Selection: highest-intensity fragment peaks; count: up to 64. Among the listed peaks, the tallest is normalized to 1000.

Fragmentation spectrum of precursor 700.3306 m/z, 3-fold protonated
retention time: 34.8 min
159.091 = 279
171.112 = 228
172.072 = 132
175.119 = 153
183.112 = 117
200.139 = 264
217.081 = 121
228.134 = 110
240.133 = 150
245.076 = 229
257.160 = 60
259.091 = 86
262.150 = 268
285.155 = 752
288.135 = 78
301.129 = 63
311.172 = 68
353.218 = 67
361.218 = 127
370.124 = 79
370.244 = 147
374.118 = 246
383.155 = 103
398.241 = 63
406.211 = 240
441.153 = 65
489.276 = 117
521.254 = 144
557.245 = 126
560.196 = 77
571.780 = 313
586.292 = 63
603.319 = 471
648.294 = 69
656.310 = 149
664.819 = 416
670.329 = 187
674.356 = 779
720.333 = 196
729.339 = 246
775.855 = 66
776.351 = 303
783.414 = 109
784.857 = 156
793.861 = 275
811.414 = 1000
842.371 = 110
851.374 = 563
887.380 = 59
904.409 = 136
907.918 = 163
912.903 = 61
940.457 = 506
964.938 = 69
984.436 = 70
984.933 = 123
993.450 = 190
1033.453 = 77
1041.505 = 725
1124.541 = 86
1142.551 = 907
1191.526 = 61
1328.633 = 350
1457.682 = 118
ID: LGNLDEEWTTEHANQVSR
P(correct): 99%
PTMs: none
Formula: C88H135N27O33
Calculated monoisotopic mass: 2097.9716 Da
Bond coverage: 17 of 17
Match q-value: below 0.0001
Residues the ladder does not order: none
Peaks accounted for:
175.119  y1
262.150  y2
361.218  y3
489.276  y4
603.319  y5
674.356  y6
811.414  y7
406.211  y7 2+
940.457  y8
1041.505  y9
521.254  y9 2+
1142.551  y10
571.780  y10 2+
1328.633  y11
664.819  y11 2+
1457.682  y12
729.339  y12 2+
793.861  y13 2+
851.374  y14 2+
907.918  y15 2+
964.938  y16 2+
993.450  y17 2+
171.112  b2
285.155  b3
398.241  b4
586.292  y5-NH3
1124.541  y10-H2O
656.310  y11-NH3 2+
720.333  y12-H2O 2+
784.857  y13-H2O 2+
842.371  y14-H2O 2+
984.436  y17-H2O 2+
984.933  y17-NH3 2+
257.160  a3
370.244  a4
172.072  int. GN
200.139  int. NL-CO
217.081  int. DE-CO
228.134  int. NL
245.076  int. DE
259.091  int. EE
288.135  int. WT
374.118  int. DEE
560.196  int. DEEW
159.091  immonium W

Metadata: Organism of origin: Canis lupus familiaris. Enzymatic digestion was performed using trypsin. The instrument was Q Exactive.